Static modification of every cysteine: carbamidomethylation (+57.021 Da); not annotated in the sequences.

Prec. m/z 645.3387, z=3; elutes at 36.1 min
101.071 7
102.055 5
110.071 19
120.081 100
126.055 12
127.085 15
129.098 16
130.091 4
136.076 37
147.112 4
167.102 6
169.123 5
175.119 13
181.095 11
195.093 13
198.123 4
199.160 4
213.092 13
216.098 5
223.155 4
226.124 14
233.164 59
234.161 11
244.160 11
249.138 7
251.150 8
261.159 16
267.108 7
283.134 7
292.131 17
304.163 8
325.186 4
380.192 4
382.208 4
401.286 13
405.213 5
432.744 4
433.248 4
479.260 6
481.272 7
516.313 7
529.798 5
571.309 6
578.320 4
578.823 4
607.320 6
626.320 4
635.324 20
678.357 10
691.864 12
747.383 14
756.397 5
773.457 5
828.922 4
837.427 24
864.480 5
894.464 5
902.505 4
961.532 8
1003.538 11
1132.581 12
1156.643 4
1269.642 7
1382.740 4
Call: FLYQLHETEKEDLIR
Confidence: 99%
Elemental formula: C88H136N22O27
Calculated monoisotopic mass: 1932.9945 Da
Error: -0.1 ppm
Share of listed intensity explained: 61%
Bonds covered: 9 of 14
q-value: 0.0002
Neutral mass: 1932.994 Da
Stretches of unproven order: F1-L2, Y3-Q4, T8-E9, K10-E11
Peak labels: Imm-F (120.081), a2 (233.164), Imm-Y (136.076), y13²⁺ (837.427), y10²⁺ (635.324), Imm-H (110.071), internal-YQ (292.131), b2 (261.159), y12-NH3²⁺ (747.383), y3 (401.286), y1 (175.119), y9 (1132.581), y11²⁺ (691.864), y8 (1003.538), internal-LH (251.150), Imm-Q (101.071), internal-HE (267.108), y4 (516.313), y10 (1269.642), y6 (773.457), internal-LYQ (405.213), Imm-E (102.055), internal-LHE (380.192), y10-H2O²⁺ (626.320), internal-LH-CO (223.155)

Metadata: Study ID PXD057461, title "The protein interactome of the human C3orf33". organism=Homo sapiens. The proteins had been digested by trypsin. Instrument for these spectra: Q Exactive.